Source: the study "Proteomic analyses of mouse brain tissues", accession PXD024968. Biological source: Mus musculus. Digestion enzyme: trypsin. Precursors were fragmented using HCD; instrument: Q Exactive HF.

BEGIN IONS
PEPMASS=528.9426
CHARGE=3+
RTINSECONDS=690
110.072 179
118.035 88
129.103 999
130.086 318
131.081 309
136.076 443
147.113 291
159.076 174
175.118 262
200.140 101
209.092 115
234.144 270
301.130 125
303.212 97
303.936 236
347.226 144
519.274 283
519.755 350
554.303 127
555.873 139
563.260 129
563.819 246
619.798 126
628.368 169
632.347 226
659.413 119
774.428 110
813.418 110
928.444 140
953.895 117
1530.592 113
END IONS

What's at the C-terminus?
That is lysine (K).

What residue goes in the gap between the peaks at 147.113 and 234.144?
Peak-to-peak difference 87.031; matches serine (S), residue mass 87.032.

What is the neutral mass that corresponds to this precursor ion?
Applying (m/z − 1.00728) × 3 yields 1583.806 Da.

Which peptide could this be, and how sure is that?
SAYHSHKDQALLSK
Confidence: very strong
Competing matches: -

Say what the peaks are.
- 110.072: immonium H
- 129.103: y(1)-H2O
- 130.086: y(1)-NH3
- 131.081: a(2)
- 136.076: immonium Y
- 147.113: y(1)
- 159.076: b(2)
- 234.144: y(2)
- 301.130: YH internal
- 347.226: y(3)
- 563.260: b(10)^2
- 563.819: y(10)^2
- 619.798: b(11)^2
- 632.347: y(11)^2
- 659.413: y(6)
- 774.428: y(7)